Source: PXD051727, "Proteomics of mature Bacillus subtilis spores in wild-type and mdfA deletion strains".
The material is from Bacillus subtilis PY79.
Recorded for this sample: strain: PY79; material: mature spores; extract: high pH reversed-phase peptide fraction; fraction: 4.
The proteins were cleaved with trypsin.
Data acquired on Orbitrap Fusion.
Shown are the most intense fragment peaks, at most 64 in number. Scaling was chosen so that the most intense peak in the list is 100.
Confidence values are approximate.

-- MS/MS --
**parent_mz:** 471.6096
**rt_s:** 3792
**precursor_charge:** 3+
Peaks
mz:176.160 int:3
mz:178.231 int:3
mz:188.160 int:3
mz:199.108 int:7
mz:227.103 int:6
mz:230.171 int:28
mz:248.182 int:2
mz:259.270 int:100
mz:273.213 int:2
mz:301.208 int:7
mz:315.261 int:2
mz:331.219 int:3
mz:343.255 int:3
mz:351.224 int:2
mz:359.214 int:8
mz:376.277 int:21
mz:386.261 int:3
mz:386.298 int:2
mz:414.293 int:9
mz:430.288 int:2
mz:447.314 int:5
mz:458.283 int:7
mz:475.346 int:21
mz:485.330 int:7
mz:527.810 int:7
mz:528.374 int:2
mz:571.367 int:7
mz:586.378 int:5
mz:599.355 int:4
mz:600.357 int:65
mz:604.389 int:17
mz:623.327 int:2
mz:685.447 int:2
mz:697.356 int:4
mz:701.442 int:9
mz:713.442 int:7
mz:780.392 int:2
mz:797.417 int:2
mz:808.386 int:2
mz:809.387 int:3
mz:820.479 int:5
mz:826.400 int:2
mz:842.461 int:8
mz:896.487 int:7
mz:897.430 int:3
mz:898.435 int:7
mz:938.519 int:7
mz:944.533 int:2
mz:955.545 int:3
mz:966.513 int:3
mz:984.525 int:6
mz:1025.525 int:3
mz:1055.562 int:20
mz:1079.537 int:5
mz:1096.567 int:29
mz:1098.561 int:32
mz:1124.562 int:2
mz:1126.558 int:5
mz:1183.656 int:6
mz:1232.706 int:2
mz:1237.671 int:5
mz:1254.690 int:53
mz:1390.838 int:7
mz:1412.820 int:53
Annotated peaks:
mz,ion
230.171,tag ion
331.219,a1
359.214,b1
376.277,y1
430.288,a2
447.314,y2
458.283,b2
527.810,y7^2
571.367,b3
842.461,y5
938.519,y6-NH3
955.545,y6
966.513,b6
1412.820,p
Matches: {"(tmt)-EVLPFEAK(tmt) with a sodium ion in place of a proton (+21.982 Da) (unlocalised)": "40%", "something else": "60%"}
Neutral mass: 1411.807 Da